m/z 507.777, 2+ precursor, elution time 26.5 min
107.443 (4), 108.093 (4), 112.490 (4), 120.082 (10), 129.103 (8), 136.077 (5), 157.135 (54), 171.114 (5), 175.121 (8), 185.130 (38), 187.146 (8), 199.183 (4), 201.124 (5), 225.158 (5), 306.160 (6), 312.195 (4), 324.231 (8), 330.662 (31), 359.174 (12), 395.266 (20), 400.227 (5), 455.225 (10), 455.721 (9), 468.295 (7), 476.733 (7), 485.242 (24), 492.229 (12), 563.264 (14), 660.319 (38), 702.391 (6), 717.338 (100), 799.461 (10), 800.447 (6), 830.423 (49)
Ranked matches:
#1 AIIGPAGEMR, secure, 99%
Modified residues: none
Molecular formula: C43H75N13O13S
Monoisotopic mass: 1013.5328 Da
Explained intensity: 68%
Backbone bonds with an ion: 7 of 9
From protein: Aldehyde ferredoxin oxidoreductase (C3Y92_00790, A0A4V0YQC8)
Precursor neutral mass: 1013.539 Da
Cleavage: one end was not made by the enzyme
Peak assignments: 717.338 y7, 157.135 a2, 830.423 y8, 660.319 y6, 185.130 b2, 330.662 y6++, 563.264 y5, 359.174 y7++, 492.229 y4, 175.121 y1, 306.160 y2, 171.114 internal IG

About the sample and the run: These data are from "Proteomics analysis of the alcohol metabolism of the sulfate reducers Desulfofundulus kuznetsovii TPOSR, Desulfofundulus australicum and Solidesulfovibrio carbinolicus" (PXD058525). Conditions of this sample: material: cells; genotype: wild type; treatment: electron donor: ethanol; dose: 20 mM; medium: sulfate basal medium with cobalt and vitamin B12; time: mid-exponential phase. The peptides result from digestion with trypsin. Measured on Orbitrap Exploris 480 (HCD).